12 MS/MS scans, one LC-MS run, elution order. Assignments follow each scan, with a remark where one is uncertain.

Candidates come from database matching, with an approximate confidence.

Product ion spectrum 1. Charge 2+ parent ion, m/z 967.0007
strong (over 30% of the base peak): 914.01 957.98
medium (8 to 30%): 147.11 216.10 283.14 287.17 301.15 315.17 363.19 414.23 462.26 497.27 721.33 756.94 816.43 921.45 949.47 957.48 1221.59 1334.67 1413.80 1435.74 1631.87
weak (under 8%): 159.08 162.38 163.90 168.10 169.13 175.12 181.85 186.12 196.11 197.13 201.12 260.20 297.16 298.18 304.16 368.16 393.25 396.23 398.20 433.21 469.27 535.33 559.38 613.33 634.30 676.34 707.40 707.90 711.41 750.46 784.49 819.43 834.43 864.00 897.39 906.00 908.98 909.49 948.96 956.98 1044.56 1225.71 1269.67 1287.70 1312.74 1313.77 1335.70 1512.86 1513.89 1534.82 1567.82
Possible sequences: {"DGKPVTLSNVSISGDVSEK selected as M+1": 0.99}
PTMs: none
Calculated monoisotopic mass: 1930.9848 Da
Precursor neutral mass: 1931.987 Da (M+1 peak)
What each peak is:
y1	147.11
y3	363.19
y4	462.26
y6	634.30
y7	721.33
y8	834.43
y9	921.45
y12	1221.59
y13	1334.67
y14	1435.74
y15	1534.82
y16	1631.87
y16++	816.43
y18++	908.98
b3	301.15
b4	398.20
b5	497.27
b7	711.41
b3-H2O	283.14
a5	469.27
parent-H2O++	957.48
parent-NH3++	957.98
PV-CO internal	169.13
GK internal	186.12
PV internal	197.13
VT internal	201.12
LSN-H2O internal	297.16
PVT internal	298.18
LSN internal	315.17
LSNV internal	414.23
y18++ isotope	909.49

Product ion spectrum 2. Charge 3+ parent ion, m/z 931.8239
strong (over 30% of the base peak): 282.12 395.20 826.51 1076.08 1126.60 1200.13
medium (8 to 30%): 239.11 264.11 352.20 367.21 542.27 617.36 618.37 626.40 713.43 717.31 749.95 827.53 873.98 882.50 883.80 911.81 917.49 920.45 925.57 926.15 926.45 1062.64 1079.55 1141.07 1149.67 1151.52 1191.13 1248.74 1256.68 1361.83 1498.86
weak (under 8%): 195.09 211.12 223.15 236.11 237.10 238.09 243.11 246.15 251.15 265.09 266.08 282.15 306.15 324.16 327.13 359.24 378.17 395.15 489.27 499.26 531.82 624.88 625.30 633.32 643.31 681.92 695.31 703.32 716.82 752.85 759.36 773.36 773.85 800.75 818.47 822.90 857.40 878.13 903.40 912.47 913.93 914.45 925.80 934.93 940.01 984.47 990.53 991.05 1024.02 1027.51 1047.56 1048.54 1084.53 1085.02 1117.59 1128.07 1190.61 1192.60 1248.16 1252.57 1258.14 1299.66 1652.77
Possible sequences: {"[+43.0058]-THIFTGNTDQHHIVSHVISPAVIAR": 0.80, "something unlisted": 0.20}
Precursor neutral mass: 2792.450 Da
What each peak is:
y2	246.15
y3	359.24
y6	626.40
y7	713.43
y8	826.51
y9	925.57
y10	1062.64
y10++	531.82
y11	1149.67
y12	1248.74
y12++	624.88
y13	1361.83
y14	1498.86
y14++	749.95
y15++	818.47
y16++	882.50
y17++	940.01
y18++	990.53
y19++	1047.56
y20++	1076.08
y21++	1126.60
y22++	1200.13
y23++	1256.68
y24+++	883.80
b2	282.12
b3	395.20
b4	542.27
b5	643.31
b12++	716.82
b13++	773.36
b14++	822.90
b16++	934.93
b17++	984.47
b19++	1084.53
y16-NH3++	873.98
y21-H2O++	1117.59
y22-H2O++	1191.13
y23-NH3++	1248.16
b2-H2O	264.11
b5-H2O	625.30
b15-H2O++	857.40
a3	367.21
parent-H2O+++	925.80
parent-NH3+++	926.15
HI-CO internal	223.15
HI internal	251.15
VSH-H2O internal	306.15
VSH internal	324.16
HIFT internal	499.26
b12++ isotope	717.31

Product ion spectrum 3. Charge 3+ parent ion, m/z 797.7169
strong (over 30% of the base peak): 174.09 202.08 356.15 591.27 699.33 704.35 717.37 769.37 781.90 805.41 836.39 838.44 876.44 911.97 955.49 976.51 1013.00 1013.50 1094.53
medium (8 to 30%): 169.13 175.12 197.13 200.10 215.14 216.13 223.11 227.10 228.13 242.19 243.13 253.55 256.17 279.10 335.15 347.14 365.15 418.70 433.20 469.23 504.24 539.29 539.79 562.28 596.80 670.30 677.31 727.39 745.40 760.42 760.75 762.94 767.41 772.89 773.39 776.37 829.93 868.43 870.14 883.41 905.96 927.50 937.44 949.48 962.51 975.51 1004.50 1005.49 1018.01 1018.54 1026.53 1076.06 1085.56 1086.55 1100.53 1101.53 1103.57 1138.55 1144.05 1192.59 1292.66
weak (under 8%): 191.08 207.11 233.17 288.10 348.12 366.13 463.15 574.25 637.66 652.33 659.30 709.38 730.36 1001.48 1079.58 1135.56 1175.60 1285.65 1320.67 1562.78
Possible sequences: {"NSYDSFIELQDKLHHNLC[+57.0215]R selected as M+2": 0.99}
PTMs: carbamidomethylation on C18
Calculated monoisotopic mass: 2388.1281 Da
Source protein: Phenylalanine--tRNA ligase beta subunit (NEMVEDRAFT_v1g188942, A7SEN4)
Organism: Nematostella vectensis
Precursor neutral mass: 2390.129 Da (M+2 peak)
What each peak is:
y1	175.12
y2	335.15
y4	562.28
y5	699.33
y6	836.39
y6++	418.70
y7	949.48
y8++	539.29
y9	1192.59
y9++	596.80
y10	1320.67
y11++	717.37
y12	1562.78
y12++	781.90
y13++	838.44
y14++	911.97
y15++	955.49
y16++	1013.00
y17++	1094.53
b2	202.08
b3	365.15
y10-NH3++	652.33
y12-H2O++	772.89
y12-NH3++	773.39
y13-NH3++	829.93
y16-NH3++	1004.50
b3-H2O	347.14
b3-NH3	348.12
b4-NH3	463.15
a2	174.09
SYD internal	366.13
y8++ isotope	539.79
y16++ isotope	1013.50

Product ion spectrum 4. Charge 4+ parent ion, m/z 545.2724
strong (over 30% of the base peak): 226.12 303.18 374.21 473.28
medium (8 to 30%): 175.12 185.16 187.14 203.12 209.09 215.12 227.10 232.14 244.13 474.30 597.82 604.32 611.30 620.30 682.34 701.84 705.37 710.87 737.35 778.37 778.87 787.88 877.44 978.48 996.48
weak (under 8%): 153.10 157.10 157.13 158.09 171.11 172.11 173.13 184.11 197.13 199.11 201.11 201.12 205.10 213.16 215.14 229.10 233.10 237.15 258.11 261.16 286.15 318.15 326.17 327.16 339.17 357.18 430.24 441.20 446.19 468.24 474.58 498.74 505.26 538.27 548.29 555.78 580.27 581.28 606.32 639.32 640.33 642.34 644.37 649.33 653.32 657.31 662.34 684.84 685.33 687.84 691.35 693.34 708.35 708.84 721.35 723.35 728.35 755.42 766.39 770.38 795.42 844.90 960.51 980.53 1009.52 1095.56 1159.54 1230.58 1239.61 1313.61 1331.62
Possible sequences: {"DKPMLSSHLTEYATMVAAGR": 0.75, "something unlisted": 0.25}
Precursor neutral mass: 2177.060 Da
What each peak is:
y1	175.12
y2	232.14
y3	303.18
y4	374.21
y5	473.28
y5++	237.15
y6	604.32
y7	705.37
b2	244.13
b9	1009.52
b9++	505.26
b10++	555.78
b11	1239.61
b11++	620.30
b12++	701.84
b13++	737.35
b14++	787.88
y1-NH3	158.09
y2-NH3	215.12
y3-NH3	286.15
b2-H2O	226.12
b2-NH3	227.10
b11-H2O++	611.30
b13-H2O++	728.35
b14-H2O++	778.87
VA internal	171.11
LS-CO internal	173.13
PM-CO internal	201.11
LS internal	201.12
TM-CO internal	205.10
PM internal	229.10
TM internal	233.10

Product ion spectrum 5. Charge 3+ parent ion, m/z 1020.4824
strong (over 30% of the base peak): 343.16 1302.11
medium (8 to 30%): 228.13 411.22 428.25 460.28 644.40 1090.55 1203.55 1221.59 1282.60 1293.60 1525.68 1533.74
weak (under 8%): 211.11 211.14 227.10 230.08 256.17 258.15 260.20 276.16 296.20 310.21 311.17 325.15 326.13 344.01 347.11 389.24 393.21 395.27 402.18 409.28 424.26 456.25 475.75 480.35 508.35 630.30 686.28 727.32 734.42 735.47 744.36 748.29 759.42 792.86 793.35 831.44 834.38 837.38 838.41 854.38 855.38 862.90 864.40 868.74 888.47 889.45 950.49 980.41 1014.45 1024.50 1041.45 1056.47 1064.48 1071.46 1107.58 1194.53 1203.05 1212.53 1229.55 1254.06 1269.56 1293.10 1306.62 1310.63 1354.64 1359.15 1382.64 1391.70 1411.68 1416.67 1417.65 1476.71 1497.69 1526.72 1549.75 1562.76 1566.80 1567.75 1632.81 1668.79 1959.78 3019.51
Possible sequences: {"LNDIPTPC[+57.0215]RDQWGNGLMAMEDALALEK selected as M+1": 0.90}
PTMs: carbamidomethylation on C8
Calculated monoisotopic mass: 3057.4358 Da
Source protein: Ferritin (NEMVEDRAFT_v1g123261, A7SM22)
Organism: Nematostella vectensis
Precursor neutral mass: 3058.425 Da (M+1 peak)
What each peak is:
y2	276.16
y3	389.24
y4	460.28
y6	644.40
y7	759.42
y8	888.47
y10	1090.55
y11	1221.59
y13	1391.70
y15	1562.76
y21++	1203.05
y23++	1302.11
b2	228.13
b3	343.16
b4	456.25
b11	1310.63
b14++	834.38
b15++	862.90
y2-H2O	258.15
y14-H2O++	744.36
y21-NH3++	1194.53
y23-H2O++	1293.10
b2-NH3	211.11
b3-H2O	325.15
b3-NH3	326.13
b11-NH3	1293.60
b15-NH3++	854.38
a4	428.25
IP internal	211.14
ND internal	230.08
ALA internal	256.17
PTPC[+57.0215]RD internal	727.32
y21++ isotope	1203.55

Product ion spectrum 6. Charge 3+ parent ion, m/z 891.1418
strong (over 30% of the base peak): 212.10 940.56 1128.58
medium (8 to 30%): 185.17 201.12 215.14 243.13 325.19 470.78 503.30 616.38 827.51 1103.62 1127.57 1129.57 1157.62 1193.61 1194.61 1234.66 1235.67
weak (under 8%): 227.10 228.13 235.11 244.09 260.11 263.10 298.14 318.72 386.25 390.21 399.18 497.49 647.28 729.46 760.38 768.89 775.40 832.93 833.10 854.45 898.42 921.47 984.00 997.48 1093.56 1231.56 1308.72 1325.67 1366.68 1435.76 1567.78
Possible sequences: {"LENPLIYHLDVGAMYPNIILTNR selected as M+2": 0.80, "LEN[+0.9840]PLIYHLDVGAMYPNIILTNR selected as M+1": 0.10}
The 1 Da shift has two readings: isotope or deamidation.
Source protein: DNA polymerase epsilon catalytic subunit (NEMVEDRAFT_v1g119951, A7SIT9)
Organism: Nematostella vectensis
Precursor neutral mass: 2670.404 Da (M+2 peak)
What each peak is (best match):
y3	390.21
y4	503.30
y5	616.38
y6	729.46
y8	940.56
y8++	470.78
y9	1103.62
y10	1234.66
b2	243.13
b13	1435.76
a2	215.14
VGA internal	228.13
GAM internal	260.11
NPL internal	325.19
y10 isotope	1235.67

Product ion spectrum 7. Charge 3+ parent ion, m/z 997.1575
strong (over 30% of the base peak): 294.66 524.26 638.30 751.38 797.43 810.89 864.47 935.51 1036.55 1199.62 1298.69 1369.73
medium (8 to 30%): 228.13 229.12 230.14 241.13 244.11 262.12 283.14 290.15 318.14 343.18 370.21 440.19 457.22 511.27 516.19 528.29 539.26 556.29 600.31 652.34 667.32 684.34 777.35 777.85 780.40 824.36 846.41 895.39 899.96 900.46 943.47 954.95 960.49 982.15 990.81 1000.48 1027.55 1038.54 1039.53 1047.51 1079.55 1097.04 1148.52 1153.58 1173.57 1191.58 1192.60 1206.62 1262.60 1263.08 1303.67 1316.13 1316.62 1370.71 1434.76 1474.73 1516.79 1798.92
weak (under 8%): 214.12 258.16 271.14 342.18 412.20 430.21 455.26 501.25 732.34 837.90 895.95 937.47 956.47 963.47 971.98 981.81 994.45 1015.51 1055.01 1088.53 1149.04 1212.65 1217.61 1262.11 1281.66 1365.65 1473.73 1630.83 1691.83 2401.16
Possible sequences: {"TRVPSFYLDILEIGNYWGC[+57.0215]DEGARR selected as M+2": 0.80, "something unlisted": 0.20}
Precursor neutral mass: 2988.451 Da (M+2 peak)
What each peak is:
y4++	230.14
y5++	294.66
y13++	777.35
y16++	954.95
y22++	1316.13
y23++	1365.65
b2	258.16
b9	1079.55
b12	1434.76
y6-H2O++	343.18
b2-NH3	241.13
b20-H2O++	1191.58
parent-NH3+++	990.81
y13++ isotope	777.85

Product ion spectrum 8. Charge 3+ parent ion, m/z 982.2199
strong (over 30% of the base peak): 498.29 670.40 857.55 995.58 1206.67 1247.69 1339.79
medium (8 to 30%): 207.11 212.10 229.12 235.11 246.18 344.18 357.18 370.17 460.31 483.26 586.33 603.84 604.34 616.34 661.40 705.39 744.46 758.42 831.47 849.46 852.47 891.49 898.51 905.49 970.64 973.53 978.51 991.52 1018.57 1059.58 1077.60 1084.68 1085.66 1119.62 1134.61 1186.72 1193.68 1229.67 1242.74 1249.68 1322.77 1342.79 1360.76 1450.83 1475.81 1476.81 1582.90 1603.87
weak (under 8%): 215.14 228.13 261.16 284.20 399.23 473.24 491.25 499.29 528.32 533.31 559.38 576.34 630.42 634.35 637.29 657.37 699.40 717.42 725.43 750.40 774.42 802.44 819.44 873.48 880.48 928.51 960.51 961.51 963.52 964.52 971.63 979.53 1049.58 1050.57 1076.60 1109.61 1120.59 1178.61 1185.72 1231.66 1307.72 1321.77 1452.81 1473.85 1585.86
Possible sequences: {"SKGFLTASVSVGLLDQPGTNLINAVTLVK selected as M+2": 0.99}
PTMs: none
Calculated monoisotopic mass: 2941.6488 Da
Source protein: D-3-phosphoglycerate dehydrogenase (NEMVEDRAFT_v1g170150, A7SFV8)
Organism: Nematostella vectensis
Precursor neutral mass: 2943.638 Da (M+2 peak)
What each peak is:
y2	246.18
y4	460.31
y5	559.38
y6	630.42
y7	744.46
y8	857.55
y9	970.64
y10	1084.68
y11	1185.72
y12	1242.74
y13	1339.79
y13++	670.40
y15	1582.90
b5	533.31
b6	634.35
b7	705.39
b9	891.49
b10	978.51
b11	1077.60
b12	1134.61
b13	1247.69
b14	1360.76
b15	1475.81
b16	1603.87
b16++	802.44
y13-H2O	1321.77
y13-NH3	1322.77
y13-H2O++	661.40
y14-NH3	1450.83
y14-H2O++	725.43
b6-H2O	616.34
b8-H2O	774.42
b9-H2O	873.48
b10-H2O	960.51
b10-NH3	961.51
b11-H2O	1059.58
b13-H2O	1229.67
b14-H2O	1342.79
b16-H2O	1585.86
LT internal	215.14
NL internal	228.13
LD internal	229.12
FL internal	261.16
GLL internal	284.20
LDQ internal	357.18
PGTN internal	370.17
GLLD internal	399.23
PGTNL internal	483.26
y11 isotope	1186.72
b15 isotope	1476.81

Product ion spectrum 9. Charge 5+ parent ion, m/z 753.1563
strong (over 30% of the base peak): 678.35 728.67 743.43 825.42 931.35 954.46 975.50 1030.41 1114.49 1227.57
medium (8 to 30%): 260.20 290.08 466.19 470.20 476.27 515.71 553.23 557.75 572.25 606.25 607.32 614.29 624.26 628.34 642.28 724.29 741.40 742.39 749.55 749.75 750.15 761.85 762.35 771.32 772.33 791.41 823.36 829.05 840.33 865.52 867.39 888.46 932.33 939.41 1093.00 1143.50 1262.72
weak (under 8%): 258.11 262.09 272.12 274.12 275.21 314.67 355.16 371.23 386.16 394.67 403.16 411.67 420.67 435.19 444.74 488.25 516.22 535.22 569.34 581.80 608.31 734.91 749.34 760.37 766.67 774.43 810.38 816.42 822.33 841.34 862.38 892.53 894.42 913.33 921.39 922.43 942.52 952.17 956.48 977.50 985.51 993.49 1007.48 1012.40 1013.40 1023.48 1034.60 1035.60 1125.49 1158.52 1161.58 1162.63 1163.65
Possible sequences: {"HNDLEDVGKDVYHHTFFEMLGNWSFGDFFKK selected as M+2": 0.85, "something unlisted": 0.15}
PTMs: none
Calculated monoisotopic mass: 3758.7253 Da
Source protein: Alanine--tRNA ligase (NEMVEDRAFT_v1g189992, A7SHU9)
Organism: Nematostella vectensis
Precursor neutral mass: 3760.745 Da (M+2 peak)
What each peak is:
y2	275.21
y4	569.34
y6	741.40
y7	888.46
y7++	444.74
y8	975.50
y8++	488.25
y9	1161.58
b6	724.29
b7	823.36
b13++	761.85
b18+++	728.67
b21+++	829.05
b8-H2O	862.38
parent-NH3^5	749.34
DVG internal	272.12
b13++ isotope	762.35

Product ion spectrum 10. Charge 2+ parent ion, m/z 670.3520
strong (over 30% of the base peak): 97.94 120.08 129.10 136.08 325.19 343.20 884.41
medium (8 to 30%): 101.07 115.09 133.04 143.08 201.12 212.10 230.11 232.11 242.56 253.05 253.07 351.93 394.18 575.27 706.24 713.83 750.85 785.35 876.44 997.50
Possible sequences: {"[+43.0058]-VSLLVDYIC[+57.0215]SK": 0.85, "something unlisted": 0.15}
PTMs: carbamylation on the N-terminus and carbamidomethylation on C9
Calculated monoisotopic mass: 1338.6853 Da
Source protein: Probable glutamine--tRNA ligase (NEMVEDRAFT_v1g167786, A7S8N2)
Organism: Nematostella vectensis
Precursor neutral mass: 1338.689 Da
What each peak is:
y3	394.18
y6	785.35
y7	884.41
y8	997.50
b1	143.08
b2	230.11
b3	343.20
y1-H2O	129.10
b2-H2O	212.10
b3-H2O	325.19
a1	115.09
SL internal	201.12
Imm-C(cam)	133.04
Imm-Y	136.08

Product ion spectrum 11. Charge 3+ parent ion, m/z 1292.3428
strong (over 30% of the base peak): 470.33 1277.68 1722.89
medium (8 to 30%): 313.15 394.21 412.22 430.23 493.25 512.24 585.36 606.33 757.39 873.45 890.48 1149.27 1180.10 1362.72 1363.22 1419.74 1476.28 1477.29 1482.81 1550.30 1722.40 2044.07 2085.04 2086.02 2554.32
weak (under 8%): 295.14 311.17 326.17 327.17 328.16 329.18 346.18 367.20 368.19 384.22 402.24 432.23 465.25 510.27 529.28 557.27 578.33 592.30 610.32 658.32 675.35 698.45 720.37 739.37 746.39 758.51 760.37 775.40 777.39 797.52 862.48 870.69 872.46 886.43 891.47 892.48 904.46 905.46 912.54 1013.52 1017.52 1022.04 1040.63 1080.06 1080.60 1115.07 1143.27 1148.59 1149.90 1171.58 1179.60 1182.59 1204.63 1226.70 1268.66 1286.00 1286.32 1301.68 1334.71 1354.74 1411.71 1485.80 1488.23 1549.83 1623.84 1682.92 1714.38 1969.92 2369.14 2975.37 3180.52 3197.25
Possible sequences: {"TVAGTPTFFINGIPVEADSSWTVQQWKDVIDPLLK selected as M+2": 0.98}
PTMs: none
Calculated monoisotopic mass: 3872.0036 Da
Source protein: Thioredoxin-like fold domain-containing protein (NEMVEDRAFT_v1g237062, A7SA71)
Organism: Nematostella vectensis
Precursor neutral mass: 3874.007 Da (M+2 peak)
What each peak is:
y4	470.33
y5	585.36
y6	698.45
y7	797.52
y8	912.54
y9	1040.63
y10	1226.70
y12	1482.81
y14	1682.92
y17++	1022.04
y19++	1115.07
y20++	1179.60
y22	2554.32
y22++	1277.68
y24++	1362.72
y25++	1419.74
y26++	1476.28
y27++	1549.83
y30++	1722.40
b4	329.18
b5	430.23
b8	775.40
y17-NH3++	1013.52
y22-H2O++	1268.66
b4-H2O	311.17
b5-H2O	412.22
b7-H2O	610.32
b8-H2O	757.39
b9-H2O	904.46
b10-H2O	1017.52
b13-H2O	1301.68
a5	402.24
parent-NH3+++	1286.00
PVE internal	326.17
PTF-H2O internal	328.16
PTF internal	346.18
FING internal	432.23
PTFF internal	493.25
PVEAD internal	512.24
WKDV internal	529.28
PTFFI internal	606.33
PTFFIN internal	720.37
b9-H2O isotope	905.46
y20++ isotope	1180.10
y24++ isotope	1363.22
y30++ isotope	1722.89

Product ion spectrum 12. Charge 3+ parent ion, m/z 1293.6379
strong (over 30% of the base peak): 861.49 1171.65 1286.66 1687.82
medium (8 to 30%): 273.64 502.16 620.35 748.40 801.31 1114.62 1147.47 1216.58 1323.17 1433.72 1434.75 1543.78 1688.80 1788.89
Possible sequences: {"GSPPIIDGDFYAPVLPDEC[+57.0215]IWTFDGPGVLQMTLQK selected as M+2": 0.60, "something unlisted": 0.40}
Precursor neutral mass: 3877.892 Da (M+2 peak)
What each peak is:
y5	620.35
y6	748.40
y7	861.49
y10	1114.62
y11	1171.65
y12	1286.66
y13	1433.72

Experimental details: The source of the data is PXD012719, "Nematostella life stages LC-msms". organism=Nematostella vectensis. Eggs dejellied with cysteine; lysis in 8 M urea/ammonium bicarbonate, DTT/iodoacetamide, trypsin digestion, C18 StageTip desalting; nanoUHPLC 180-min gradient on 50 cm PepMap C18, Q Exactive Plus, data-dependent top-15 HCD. Protease for the digest: trypsin. Fragmentation was carried out by HCD.